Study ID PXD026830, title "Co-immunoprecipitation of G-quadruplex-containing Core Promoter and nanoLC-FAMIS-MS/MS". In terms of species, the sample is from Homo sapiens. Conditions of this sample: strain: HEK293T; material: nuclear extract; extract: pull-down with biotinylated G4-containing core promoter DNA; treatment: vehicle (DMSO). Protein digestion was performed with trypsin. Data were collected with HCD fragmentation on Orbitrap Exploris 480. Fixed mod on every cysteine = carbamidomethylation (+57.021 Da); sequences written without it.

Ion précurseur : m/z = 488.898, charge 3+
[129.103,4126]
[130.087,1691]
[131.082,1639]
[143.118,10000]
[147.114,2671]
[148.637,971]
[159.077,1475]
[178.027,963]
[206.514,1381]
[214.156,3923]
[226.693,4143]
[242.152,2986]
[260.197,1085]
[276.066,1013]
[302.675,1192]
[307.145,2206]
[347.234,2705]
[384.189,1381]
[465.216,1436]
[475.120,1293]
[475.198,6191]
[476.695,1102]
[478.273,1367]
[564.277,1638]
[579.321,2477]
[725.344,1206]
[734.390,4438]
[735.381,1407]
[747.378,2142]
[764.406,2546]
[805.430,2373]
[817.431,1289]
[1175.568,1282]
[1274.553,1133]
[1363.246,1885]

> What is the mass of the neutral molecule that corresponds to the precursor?
1463.672 Da, calculated as (m/z − 1.00728) × 3.

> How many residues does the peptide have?
It has 13 residues.

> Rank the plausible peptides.
KADCPENATMSLK, probability 99%

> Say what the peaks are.
  475.198 b4
  129.103 y1-H2O
  347.234 y3
  147.114 y1
  764.406 y7
  579.321 y5
  747.378 y7-NH3
  130.087 y1-NH3
  478.273 y4
  260.197 y2

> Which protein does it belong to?
Interferon-stimulated 20 kDa exonuclease-like 2 (ISG20L2, Q9H9L3), residues 292 to 304.

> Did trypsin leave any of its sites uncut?
Missed cleavages: 1; C-terminal to K1.

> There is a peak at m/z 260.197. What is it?
The signal at m/z 260.197 corresponds to y2, namely the last 2 residues (LK), charge 1+.

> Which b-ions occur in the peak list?
b4.